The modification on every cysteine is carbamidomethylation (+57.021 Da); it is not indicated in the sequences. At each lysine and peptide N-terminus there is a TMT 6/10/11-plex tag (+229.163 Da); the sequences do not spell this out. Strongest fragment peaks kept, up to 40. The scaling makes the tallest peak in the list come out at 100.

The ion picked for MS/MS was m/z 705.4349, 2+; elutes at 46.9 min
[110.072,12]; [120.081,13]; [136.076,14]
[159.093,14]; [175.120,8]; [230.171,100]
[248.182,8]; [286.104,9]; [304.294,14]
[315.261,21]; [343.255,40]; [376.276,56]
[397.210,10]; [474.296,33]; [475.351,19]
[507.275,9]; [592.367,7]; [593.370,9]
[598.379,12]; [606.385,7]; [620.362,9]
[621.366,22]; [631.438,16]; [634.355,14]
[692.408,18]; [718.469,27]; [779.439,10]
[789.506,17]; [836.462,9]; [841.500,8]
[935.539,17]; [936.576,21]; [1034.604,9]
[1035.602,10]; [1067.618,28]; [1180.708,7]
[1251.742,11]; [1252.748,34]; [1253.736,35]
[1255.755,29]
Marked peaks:
ion	m/z
y1	376.276
y2	475.351
y4	631.438
y5	718.469
y6	789.506
y7	936.576
y8	1067.618
b1	343.255
b2	474.296
b3	621.366
b4	692.408
b5	779.439
b6	836.462
b7	935.539
b8	1034.604
a1	315.261
a3	593.370
Imm-F	120.081
cleaved tag	230.171
b8 isotope	1035.602
Ranking:
#1 LMFASGVVK: 0.99
Modifications: only the fixed ones
Calculated mass: 1408.8518 Da
Precursor error: +2.5 ppm
Intensity explained: 65%
Bonds covered: 8 of 8
Residues the ladder does not order: none

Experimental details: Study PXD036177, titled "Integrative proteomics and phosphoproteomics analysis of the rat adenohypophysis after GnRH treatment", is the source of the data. The sample was taken from Rattus norvegicus. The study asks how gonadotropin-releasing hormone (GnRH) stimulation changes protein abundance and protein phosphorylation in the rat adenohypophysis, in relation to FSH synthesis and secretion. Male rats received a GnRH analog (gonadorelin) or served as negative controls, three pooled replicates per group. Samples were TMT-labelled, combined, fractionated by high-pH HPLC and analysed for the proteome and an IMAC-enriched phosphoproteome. Sample details: material: adenohypophysis; multiplexed conditions: negative control and GnRH (gonadorelin) treated. The digesting enzyme was trypsin. How were the spectra acquired? On Q Exactive HF, using HCD.